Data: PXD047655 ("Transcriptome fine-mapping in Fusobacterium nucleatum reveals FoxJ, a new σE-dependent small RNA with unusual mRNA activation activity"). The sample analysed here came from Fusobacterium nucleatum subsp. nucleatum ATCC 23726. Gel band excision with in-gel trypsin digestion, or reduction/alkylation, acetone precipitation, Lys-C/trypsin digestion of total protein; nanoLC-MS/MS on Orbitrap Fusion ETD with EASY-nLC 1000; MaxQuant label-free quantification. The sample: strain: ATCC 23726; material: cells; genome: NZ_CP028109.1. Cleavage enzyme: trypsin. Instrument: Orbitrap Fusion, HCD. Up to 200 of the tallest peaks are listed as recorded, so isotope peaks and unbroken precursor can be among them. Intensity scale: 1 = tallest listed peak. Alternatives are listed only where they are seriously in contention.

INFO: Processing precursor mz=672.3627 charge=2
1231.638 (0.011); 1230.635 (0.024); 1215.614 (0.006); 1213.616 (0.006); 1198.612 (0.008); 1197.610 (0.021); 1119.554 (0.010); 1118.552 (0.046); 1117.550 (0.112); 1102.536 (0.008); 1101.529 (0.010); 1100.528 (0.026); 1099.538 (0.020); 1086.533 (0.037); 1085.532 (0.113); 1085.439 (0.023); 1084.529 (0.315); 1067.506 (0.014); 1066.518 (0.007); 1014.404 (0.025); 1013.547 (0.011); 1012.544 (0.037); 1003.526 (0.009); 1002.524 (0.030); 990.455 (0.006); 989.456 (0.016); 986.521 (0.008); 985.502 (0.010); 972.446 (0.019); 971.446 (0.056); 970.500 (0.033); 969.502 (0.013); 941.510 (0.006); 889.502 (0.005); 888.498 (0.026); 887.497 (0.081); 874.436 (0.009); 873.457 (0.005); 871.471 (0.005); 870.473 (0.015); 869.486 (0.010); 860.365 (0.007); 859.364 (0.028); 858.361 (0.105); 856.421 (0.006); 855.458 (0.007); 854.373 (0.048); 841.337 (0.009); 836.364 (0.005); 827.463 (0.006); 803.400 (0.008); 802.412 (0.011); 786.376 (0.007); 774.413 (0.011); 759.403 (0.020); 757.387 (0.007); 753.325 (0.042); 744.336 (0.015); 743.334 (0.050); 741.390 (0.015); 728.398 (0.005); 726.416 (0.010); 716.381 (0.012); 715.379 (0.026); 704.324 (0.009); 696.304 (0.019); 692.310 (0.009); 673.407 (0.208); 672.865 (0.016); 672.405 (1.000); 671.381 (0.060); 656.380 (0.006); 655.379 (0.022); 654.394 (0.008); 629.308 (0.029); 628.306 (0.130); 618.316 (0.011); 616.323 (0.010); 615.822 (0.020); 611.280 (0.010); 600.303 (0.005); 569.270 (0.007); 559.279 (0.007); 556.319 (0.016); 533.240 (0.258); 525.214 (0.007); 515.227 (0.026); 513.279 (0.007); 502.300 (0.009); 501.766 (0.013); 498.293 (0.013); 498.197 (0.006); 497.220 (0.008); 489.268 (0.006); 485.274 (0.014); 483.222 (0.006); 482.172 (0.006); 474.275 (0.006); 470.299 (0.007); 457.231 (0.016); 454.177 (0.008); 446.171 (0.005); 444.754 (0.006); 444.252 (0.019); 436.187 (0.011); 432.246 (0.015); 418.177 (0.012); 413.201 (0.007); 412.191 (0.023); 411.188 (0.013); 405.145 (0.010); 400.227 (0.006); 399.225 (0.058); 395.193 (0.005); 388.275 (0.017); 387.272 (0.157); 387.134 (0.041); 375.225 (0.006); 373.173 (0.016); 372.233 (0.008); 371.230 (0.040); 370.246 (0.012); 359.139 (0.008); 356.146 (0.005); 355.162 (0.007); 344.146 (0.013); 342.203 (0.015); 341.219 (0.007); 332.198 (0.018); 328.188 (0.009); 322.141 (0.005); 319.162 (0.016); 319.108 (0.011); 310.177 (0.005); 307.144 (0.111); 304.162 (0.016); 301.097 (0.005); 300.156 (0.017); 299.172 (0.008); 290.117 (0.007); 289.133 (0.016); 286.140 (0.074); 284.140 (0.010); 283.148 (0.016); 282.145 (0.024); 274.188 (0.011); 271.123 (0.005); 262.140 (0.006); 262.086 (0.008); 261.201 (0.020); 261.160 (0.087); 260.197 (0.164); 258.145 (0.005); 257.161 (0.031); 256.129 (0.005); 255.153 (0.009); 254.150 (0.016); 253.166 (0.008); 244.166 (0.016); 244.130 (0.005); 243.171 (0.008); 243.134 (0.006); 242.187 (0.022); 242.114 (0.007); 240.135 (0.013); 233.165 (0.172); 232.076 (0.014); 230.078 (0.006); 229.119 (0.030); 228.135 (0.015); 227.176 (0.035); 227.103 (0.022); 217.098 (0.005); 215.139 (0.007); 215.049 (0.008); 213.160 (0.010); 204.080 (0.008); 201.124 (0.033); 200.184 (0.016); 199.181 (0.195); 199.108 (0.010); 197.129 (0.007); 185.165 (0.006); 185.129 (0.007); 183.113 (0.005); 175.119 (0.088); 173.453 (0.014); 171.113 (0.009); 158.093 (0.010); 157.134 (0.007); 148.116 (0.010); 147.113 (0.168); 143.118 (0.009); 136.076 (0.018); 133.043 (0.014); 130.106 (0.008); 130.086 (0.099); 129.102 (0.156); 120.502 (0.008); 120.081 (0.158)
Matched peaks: y1 (147.113), y2 (260.197), y3 (375.225), y4 (489.268), y5 (618.316), y6 (774.413), y7 (887.497), y7^2 (444.252), y8 (1002.524), y8^2 (501.766), y9 (1117.550), y9^2 (559.279), y10 (1230.635), y10^2 (615.822), b2 (227.176), b3 (342.203), b4 (457.231), b6 (726.416), b7 (855.458), b8 (969.502), b9 (1084.529), b10 (1197.610), y1-H2O (129.102), y1-NH3 (130.086), y2-H2O (242.187), y2-NH3 (243.171), y5-H2O (600.303), y6-NH3 (757.387), y7-H2O (869.486), y7-NH3 (870.473), y8-NH3 (985.502), y9-H2O (1099.538), y9-NH3 (1100.528), y10-NH3 (1213.616), b9-H2O (1066.518), b9-NH3 (1067.506), a2 (199.181), a7 (827.463), a8 (941.510), IDD internal (344.146), LREN internal (513.279), y1-H2O M+1 (130.106), y1 M+1 (148.116), a2 M+1 (200.184), y2 M+1 (261.201), y7^2 M+1 (444.754), y10^2 M+1 (616.323), y7-NH3 M+1 (871.471), y7 M+1 (888.498), y7 M+2 (889.502), y8 M+1 (1003.526), b9 M+1 (1085.532), b9 M+2 (1086.533), y9-NH3 M+1 (1101.529), y9-NH3 M+2 (1102.536), y9 M+1 (1118.552), y9 M+2 (1119.554), b10 M+1 (1198.612), y10 M+1 (1231.638)
Likeliest peptide: LIDDLRENDLK 99%
PTMs: none; Formula: C57H98N16O21; Calculated mass: 1342.7092 Da; Mass error: +1.2 ppm; Explained intensity: 32%; From protein: UPF0371 protein FN1121 (FN1121, Q8REI1); Residues: 96-106; Species: Fusobacterium nucleatum; Measured neutral mass: 1342.711 Da; Residues whose order the peaks leave open: none
Another precursor seems to contribute: FLAC[Carbamidomethyl]TGYPEC[Carbamidomethyl]K, charge 2, m/z 673.30; its peaks: b2 (261.160), y2 (307.144), b3 (332.198), y3 (436.187), y4 (533.240), y5 (696.304), y6 (753.325), y7 (854.373), y8 (1014.404), y9 (1085.439)